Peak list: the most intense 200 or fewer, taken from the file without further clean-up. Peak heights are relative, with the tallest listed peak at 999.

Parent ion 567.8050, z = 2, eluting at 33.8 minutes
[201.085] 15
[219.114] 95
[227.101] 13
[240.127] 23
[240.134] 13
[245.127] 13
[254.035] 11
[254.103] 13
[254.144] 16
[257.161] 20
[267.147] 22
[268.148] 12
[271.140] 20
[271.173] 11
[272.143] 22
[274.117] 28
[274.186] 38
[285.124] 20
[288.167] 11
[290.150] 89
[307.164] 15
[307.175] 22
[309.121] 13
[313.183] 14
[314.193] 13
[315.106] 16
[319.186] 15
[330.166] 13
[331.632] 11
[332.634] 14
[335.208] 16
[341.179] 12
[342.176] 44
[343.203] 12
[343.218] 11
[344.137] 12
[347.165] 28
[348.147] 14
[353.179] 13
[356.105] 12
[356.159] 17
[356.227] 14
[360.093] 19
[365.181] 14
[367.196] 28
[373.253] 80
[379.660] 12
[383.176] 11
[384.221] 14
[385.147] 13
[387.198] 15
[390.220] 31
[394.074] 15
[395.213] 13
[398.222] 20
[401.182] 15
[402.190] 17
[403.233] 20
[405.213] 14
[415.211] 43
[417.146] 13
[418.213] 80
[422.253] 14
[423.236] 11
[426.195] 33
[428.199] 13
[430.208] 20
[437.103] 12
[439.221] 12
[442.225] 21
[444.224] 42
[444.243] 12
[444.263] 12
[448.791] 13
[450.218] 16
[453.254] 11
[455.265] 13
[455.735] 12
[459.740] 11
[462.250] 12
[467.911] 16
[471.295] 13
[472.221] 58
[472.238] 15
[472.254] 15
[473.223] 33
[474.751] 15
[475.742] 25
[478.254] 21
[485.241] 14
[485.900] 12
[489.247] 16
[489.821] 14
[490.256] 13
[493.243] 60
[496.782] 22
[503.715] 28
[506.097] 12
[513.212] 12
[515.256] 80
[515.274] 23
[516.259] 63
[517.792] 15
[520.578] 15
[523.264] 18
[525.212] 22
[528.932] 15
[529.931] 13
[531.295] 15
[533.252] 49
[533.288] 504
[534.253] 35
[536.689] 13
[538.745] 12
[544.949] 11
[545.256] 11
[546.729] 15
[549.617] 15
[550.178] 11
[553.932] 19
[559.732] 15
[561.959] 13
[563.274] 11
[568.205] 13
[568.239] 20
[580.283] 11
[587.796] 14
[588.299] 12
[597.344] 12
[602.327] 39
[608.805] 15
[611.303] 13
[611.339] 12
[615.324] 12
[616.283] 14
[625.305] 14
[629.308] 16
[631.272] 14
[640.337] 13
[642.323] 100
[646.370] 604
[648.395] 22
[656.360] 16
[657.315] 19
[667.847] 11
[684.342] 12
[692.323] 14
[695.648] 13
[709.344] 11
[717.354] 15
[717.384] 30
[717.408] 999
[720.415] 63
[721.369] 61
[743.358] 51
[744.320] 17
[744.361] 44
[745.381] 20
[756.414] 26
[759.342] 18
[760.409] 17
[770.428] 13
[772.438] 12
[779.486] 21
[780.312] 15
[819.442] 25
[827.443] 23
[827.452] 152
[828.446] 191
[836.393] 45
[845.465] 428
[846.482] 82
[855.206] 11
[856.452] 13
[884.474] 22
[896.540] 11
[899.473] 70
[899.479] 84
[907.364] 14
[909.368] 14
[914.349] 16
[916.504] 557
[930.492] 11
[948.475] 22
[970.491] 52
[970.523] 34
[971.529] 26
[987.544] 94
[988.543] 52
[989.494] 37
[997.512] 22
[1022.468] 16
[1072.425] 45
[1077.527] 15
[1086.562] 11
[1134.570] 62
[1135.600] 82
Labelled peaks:
mz,ion
274.186,y2 +VR
373.253,y3 +V
533.288,y4 +C[Carbamidomethyl]
646.370,y5 +L
717.408,y6 +A
845.465,y7 +Q
423.236,y7++
916.504,y8 +A
987.544,y9 +A
219.114,b2 +FA
290.150,b3 +A
418.213,b4 +Q
489.247,b5 +A
602.327,b6 +L
257.161,y2-NH3
356.227,y3-NH3
515.274,y4-H2O
828.446,y7-NH3
899.479,y8-NH3
970.523,y9-NH3
272.143,b3-H2O
401.182,b4-NH3
472.221,b5-NH3
271.140,internal AAQ
342.176,internal AAQA
384.221,internal AQAL
444.224,internal ALC[Carbamidomethyl]V
473.223,b5-NH3 isotope
971.529,y9-NH3 isotope
988.543,y9 isotope
Likeliest peptide: FAAQALC[Carbamidomethyl]VVR
Confidence: 99%
Modified residues: carbamidomethylation on C7 | Molecular formula: C50H83N15O13S | Calculated monoisotopic mass: 1133.6015 Da | Intensity explained: 55% | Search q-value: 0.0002 | Source protein: Acetyl-CoA acetyltransferase (CCNA_00544, A0A0H3C5Q0) | Location: 318-327 | Taxon: Caulobacter vibrioides | Measured neutral mass: 1133.595 Da | Cleavage: one end was not made by the enzyme | Order taken from the database: V9-R10

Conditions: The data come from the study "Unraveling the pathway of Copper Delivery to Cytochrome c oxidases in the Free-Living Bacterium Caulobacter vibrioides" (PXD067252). The sample originates from Caulobacter vibrioides NA1000. Sample details: strain: NA1000; material: whole cells. Proteolysis: trypsin. The mass spectrometer was timsTOF Pro.